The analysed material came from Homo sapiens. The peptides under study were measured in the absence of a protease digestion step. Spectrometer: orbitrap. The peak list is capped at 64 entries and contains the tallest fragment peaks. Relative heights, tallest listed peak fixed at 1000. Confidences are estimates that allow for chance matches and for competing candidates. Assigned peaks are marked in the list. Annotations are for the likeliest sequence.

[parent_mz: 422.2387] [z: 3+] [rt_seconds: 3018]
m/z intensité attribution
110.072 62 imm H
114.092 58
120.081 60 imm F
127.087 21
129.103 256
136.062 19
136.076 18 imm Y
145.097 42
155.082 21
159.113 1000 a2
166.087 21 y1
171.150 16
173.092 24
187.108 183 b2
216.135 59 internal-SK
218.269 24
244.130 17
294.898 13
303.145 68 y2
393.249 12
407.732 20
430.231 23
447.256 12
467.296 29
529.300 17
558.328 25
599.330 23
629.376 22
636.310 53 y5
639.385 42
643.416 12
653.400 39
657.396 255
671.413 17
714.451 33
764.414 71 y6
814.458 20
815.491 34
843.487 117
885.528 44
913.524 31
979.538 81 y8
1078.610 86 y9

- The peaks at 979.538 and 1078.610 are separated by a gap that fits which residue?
  Measured gap 99.072 versus residue mass 99.068: a match to valine (V).

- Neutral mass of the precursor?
  Result 1263.694 Da; calc: (m/z − 1.00728) × 3.

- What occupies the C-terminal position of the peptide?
  Phenylalanine, symbol F.

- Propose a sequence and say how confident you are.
  SVVSKKGYLHF
Match probability: 99%
Runners-up: n/a